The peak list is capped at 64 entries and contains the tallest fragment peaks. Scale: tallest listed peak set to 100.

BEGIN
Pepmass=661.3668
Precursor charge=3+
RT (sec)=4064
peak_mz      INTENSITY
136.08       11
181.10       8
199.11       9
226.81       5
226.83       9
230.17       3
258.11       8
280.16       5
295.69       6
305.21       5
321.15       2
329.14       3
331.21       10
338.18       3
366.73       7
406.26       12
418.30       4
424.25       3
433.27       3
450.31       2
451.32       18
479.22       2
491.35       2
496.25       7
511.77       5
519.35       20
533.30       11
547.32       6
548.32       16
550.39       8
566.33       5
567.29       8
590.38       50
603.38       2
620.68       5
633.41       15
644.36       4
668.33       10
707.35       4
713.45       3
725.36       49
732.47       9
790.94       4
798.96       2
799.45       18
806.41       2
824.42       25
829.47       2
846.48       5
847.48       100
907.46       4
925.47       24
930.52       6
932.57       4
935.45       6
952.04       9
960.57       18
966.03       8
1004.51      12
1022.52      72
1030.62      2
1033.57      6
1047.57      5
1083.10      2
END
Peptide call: (tmtpro)-TIAAADLPTVGTAGTYR
Reliability: 0.99
PTMs: a TMTpro tag on the N-terminus | Elemental formula: C81[13C]7H145N21[15N]2O28 | Theoretical neutral mass: 1981.0805 Da | Mass error: -1.0 ppm | Matched intensity: 68% | Backbone bonds with an ion: 12 of 16 | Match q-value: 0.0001 | Neutral mass: 1981.079 Da
Fragment assignments: 136.08 = immonium Y; 181.10 = int. PT-H2O; 199.11 = int. PT; 258.11 = int. AAD; 305.21 = intact tag; 321.15 = y2-NH3; 329.14 = int. AAAD; 338.18 = y2; 406.26 = b1; 479.22 = y4-NH3; 491.35 = a2; 496.25 = y4; 511.77 = y10(2+); 519.35 = b2; 567.29 = y5; 590.38 = b3; 668.33 = y6; 707.35 = y7-H2O; 725.36 = y7; 806.41 = y8-H2O; 824.42 = y8; 829.47 = b6-H2O; 847.48 = b6; 907.46 = y9-H2O; 925.47 = y9; 932.57 = a7; 960.57 = b7; 1004.51 = y10-H2O; 1022.52 = y10

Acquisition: The sample comes from Bdellovibrio bacteriovorus HD100. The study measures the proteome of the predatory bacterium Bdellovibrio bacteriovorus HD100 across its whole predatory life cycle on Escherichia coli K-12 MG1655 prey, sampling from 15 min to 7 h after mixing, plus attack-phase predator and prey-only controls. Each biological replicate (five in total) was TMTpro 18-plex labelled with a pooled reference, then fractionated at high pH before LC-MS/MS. Experimental condition: strain: HD100 and K-12 MG1655; material: cell pellet; genotype: wild type; medium: Ca/HEPES buffer. Proteins were subjected to digestion with trypsin. Mass spectrometer used: Orbitrap Fusion Lumos.